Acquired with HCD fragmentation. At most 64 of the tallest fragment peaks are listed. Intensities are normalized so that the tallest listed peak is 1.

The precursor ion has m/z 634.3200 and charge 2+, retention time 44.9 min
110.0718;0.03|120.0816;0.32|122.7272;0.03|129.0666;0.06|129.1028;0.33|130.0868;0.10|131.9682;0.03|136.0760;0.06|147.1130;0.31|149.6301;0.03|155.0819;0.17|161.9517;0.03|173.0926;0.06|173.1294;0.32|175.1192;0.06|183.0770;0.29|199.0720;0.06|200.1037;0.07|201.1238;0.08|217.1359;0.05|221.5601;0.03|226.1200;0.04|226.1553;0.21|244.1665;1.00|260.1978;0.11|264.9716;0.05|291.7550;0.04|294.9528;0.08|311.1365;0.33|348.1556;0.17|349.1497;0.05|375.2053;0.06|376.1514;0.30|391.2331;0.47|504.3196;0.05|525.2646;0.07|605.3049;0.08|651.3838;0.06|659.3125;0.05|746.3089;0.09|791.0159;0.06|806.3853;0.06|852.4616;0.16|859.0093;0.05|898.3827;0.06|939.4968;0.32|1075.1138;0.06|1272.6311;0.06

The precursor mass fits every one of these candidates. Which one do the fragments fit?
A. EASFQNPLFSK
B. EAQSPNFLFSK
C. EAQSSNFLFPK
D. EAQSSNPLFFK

EAQSSNFLFPK, choice C.

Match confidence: 99%
Interpreted peaks: 120.08 -> F immonium, 129.10 -> y1-H2O, 130.09 -> y1-NH3, 147.11 -> y1, 173.09 -> a2, 183.08 -> b2-H2O, 200.10 -> internal AQ, 226.16 -> y2-H2O, 244.17 -> y2, 311.14 -> b3-H2O, 349.15 -> internal SNF, 375.21 -> internal NFL, 391.23 -> y3, 504.32 -> y4, 651.38 -> y5, 746.31 -> b7-H2O, 852.46 -> y7, 939.50 -> y8